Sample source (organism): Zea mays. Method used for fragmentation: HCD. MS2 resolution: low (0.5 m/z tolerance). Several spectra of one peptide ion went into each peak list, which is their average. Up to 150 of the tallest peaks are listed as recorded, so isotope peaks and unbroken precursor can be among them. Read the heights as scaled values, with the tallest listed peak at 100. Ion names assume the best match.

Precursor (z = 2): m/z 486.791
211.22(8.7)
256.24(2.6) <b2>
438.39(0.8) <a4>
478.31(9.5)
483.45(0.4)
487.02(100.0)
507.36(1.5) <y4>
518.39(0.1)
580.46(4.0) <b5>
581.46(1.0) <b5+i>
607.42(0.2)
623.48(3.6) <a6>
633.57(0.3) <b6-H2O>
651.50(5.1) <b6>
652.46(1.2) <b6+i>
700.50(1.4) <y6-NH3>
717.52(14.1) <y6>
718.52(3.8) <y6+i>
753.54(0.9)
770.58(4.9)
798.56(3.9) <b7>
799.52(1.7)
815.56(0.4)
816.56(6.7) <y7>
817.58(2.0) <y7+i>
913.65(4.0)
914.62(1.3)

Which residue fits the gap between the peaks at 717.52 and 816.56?
For a gap of 99.04, the match is valine (V), with residue mass 99.07.

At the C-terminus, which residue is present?
It is arginine (R).

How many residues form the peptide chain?
8 residues long.

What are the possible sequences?
  RVPLNAFR 99%